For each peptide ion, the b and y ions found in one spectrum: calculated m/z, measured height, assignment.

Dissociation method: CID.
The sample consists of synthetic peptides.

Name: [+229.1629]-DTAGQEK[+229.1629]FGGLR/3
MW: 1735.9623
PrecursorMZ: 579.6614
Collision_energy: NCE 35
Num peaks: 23
175.119 11 y1
288.203 3 y2
345.224 41 y3
402.246 13 y4
446.245 14 b2
453.790 76 y6(2+)
517.282 23 b3
518.311 12 y7(2+)
549.314 19 y5
582.340 2 y8(2+)
594.835 50 b7(2+)
610.851 11 y9(2+)
646.370 17 y10(2+)
668.369 26 b8(2+)
696.880 100 b9(2+)
702.362 21 b5
725.391 68 b10(2+)
781.933 91 b11(2+)
831.405 27 b6
906.572 4 y6
1035.615 2 y7
1163.673 1 y8
1220.695 2 y9

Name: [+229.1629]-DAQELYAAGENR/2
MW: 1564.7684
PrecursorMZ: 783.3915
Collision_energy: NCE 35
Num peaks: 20
289.162 24 y2
345.197 49 b1
416.234 18 b2
418.204 2 y3
475.226 24 y4
544.293 33 b3
546.263 27 y5
617.300 41 y6
673.335 100 b4
786.419 22 b5
893.448 55 y8
949.483 53 b6
1020.520 51 b7
1022.490 29 y9
1091.557 41 b8
1148.578 10 b9
1150.549 20 y10
1221.586 53 y11
1277.621 39 b10
1391.664 14 b11

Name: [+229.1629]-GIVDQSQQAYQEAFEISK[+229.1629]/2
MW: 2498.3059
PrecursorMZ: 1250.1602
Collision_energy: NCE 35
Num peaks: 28
376.276 7 y1
400.276 11 b2
463.308 27 y2
499.344 16 b3
576.392 22 y3
614.371 100 b4
705.434 18 y4
742.430 20 b5
829.462 13 b6
852.503 24 y5
923.540 39 y6
957.520 20 b7
1052.583 25 y7
1085.579 39 b8
1156.616 41 b9
1180.641 24 y8
1319.679 33 b10
1343.704 37 y9
1414.742 36 y10
1447.738 21 b11
1542.800 20 y11
1576.781 26 b12
1647.818 18 b13
1670.859 12 y12
1757.891 21 y13
1794.886 16 b14
1885.949 51 y14
1923.929 22 b15

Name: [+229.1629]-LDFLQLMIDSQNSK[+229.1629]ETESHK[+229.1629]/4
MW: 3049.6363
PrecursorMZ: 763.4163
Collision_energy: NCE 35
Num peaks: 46
257.171 3 y2(2+)
300.687 6 y3(2+)
343.254 4 b1
365.208 1 y4(2+)
376.276 19 y1
415.732 8 y5(2+)
458.281 9 b2
468.601 1 y8(3+)
480.253 18 y6(2+)
506.616 3 y9(3+)
513.335 13 y2
549.302 2 y10(3+)
578.312 27 y11(3+)
600.367 17 y3
605.350 29 b3
616.655 5 y12(3+)
654.350 15 y13(3+)
658.882 9 y7(2+)
698.030 19 y14(3+)
702.398 22 y8(2+)
718.434 24 b4
729.409 15 y4
735.724 24 y15(3+)
778.411 4 y16(3+)
816.105 4 y17(3+)
823.449 15 y10(2+)
830.457 10 y5
846.492 60 b5
865.128 6 y18(3+)
866.965 47 y11(2+)
892.463 6 b19(3+)
903.470 6 y19(3+)
924.479 100 y12(2+)
959.500 47 y6
981.021 74 y13(2+)
1046.579 36 b14(2+)
1090.617 22 b7
1103.083 18 y15(2+)
1111.101 5 b15(2+)
1161.624 3 b16(2+)
1167.112 3 y16(2+)
1203.701 6 b8
1226.146 3 b17(2+)
1269.662 5 b18(2+)
1318.728 7 b9
1405.760 1 b10

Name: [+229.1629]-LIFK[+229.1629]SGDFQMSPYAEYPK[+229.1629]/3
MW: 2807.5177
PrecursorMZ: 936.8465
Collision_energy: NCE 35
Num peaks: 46
343.254 6 b1
376.276 11 y1
456.338 5 b2
473.328 53 y2
480.836 3 b4(2+)
524.352 2 b5(2+)
548.797 4 y7(2+)
552.863 1 b6(2+)
592.313 2 y8(2+)
603.407 3 b3
610.376 72 b7(2+)
636.392 19 y3
657.834 1 y9(2+)
683.910 9 b8(2+)
721.863 1 y10(2+)
747.940 44 b9(2+)
765.434 19 y4
813.460 31 b10(2+)
836.472 15 y5
852.911 1 y12(2+)
856.976 100 b11(2+)
881.421 2 y13(2+)
905.502 15 b12(2+)
924.937 9 y14(2+)
960.665 3 b4
987.034 28 b13(2+)
999.535 7 y6
1022.553 26 b14(2+)
1047.697 2 b5
1087.074 50 b15(2+)
1096.588 50 y7
1103.566 4 y15(2+)
1104.718 1 b6
1168.605 38 b16(2+)
1177.101 7 y16(2+)
1183.620 18 y8
1217.132 1 b17(2+)
1219.745 6 b7
1233.643 9 y17(2+)
1314.660 8 y9
1366.813 3 b8
1442.719 2 y10
1494.872 4 b9
1589.787 12 y11
1625.913 5 b10
1712.945 6 b11

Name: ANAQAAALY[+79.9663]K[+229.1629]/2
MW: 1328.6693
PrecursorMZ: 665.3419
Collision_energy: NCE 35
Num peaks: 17
257.124 4 b3
376.276 44 y1
385.183 41 b4
456.220 20 b5
473.254 8 y6(2+)
527.257 24 b6
537.283 19 y7(2+)
572.802 18 y8(2+)
598.294 25 b7
619.305 97 y2
629.823 22 y9(2+)
711.378 26 b8
732.389 75 y3
803.427 100 y4
874.464 50 y5
945.501 31 y6
954.408 23 b9

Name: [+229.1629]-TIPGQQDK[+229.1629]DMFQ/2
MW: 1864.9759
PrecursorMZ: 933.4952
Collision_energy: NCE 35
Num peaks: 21
331.218 21 b1
425.185 1 y3
444.302 40 b2
598.376 2 b4
663.893 7 b8(2+)
711.848 18 y10(2+)
721.406 100 b9(2+)
726.435 4 b5
768.390 8 y11(2+)
786.926 32 b10(2+)
854.493 7 b6
860.461 64 b11(2+)
897.470 45 y5
969.520 36 b7
1012.497 7 y6
1140.556 4 y7
1268.614 3 y8
1325.636 5 y9
1326.778 2 b8
1422.688 86 y10
1535.773 6 y11

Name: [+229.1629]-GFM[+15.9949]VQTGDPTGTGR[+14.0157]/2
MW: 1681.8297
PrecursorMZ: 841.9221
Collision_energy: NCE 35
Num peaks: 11
434.260 2 b2
581.295 1 b3
602.326 100 y6
680.364 2 b4
774.374 2 y8
808.422 3 b5
875.422 2 y9
909.470 1 b6
1003.480 2 y10
1081.519 70 b8
1102.549 2 y11

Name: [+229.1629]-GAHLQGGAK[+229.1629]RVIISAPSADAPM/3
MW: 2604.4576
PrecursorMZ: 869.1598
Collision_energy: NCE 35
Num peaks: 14
247.111 2 y2
639.888 5 b9(2+)
688.297 5 y7
717.938 2 b10(2+)
759.334 5 y8
767.473 5 b11(2+)
824.015 7 b12(2+)
880.557 7 b13(2+)
924.073 5 b14(2+)
959.450 26 y10
1087.152 7 b18(2+)
1144.666 76 b19(2+)
1171.603 5 y12
1180.184 100 b20(2+)

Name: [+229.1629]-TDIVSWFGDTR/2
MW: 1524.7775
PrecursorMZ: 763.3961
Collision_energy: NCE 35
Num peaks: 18
276.167 56 y2
331.218 3 b1
446.245 34 b2
448.215 1 y4
559.329 11 b3
595.283 2 y5
658.397 15 b4
745.429 9 b5
781.363 3 y6
868.395 9 y7
931.509 6 b6
967.463 9 y8
1078.577 8 b7
1080.547 26 y9
1135.599 2 b8
1195.574 5 y10
1250.625 100 b9
1351.673 2 b10

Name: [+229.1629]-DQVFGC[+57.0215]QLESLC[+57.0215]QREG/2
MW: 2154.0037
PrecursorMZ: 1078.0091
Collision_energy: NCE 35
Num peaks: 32
345.197 38 b1
361.183 4 y3
473.256 51 b2
489.242 6 y4
572.324 53 b3
649.272 21 y5
690.306 2 y11(2+)
718.816 4 y12(2+)
719.393 44 b4
762.356 15 y6
776.414 20 b5
792.351 2 y13(2+)
849.388 100 y7
905.914 5 y15(2+)
936.445 22 b6
975.972 22 b14(2+)
978.431 34 y8
1040.493 27 b15(2+)
1064.503 14 b7
1091.515 22 y9
1177.587 38 b8
1219.574 18 y10
1306.630 80 b9
1379.604 21 y11
1393.662 19 b10
1436.626 75 y12
1506.746 13 b11
1583.694 72 y13
1666.777 8 b12
1682.762 20 y14
1794.835 16 b13
1810.821 39 y15

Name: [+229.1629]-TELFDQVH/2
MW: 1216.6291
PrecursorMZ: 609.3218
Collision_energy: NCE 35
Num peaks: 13
255.145 6 y2
331.218 1 b1
383.204 5 y3
444.217 31 y7(2+)
460.260 9 b2
498.231 7 y4
573.345 20 b3
645.299 2 y5
720.413 14 b4
758.383 4 y6
835.440 57 b5
963.498 42 b6
1062.567 100 b7

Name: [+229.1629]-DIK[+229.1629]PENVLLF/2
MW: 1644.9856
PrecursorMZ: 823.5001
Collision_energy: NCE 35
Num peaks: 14
345.197 4 b1
458.281 1 b2
521.321 7 b5(2+)
578.342 17 b6(2+)
627.877 41 b7(2+)
684.419 100 b8(2+)
740.961 79 b9(2+)
815.539 3 b3
1041.635 1 b5
1155.677 1 b6
1188.719 1 y8
1254.746 2 b7
1301.803 2 y9
1367.830 1 b8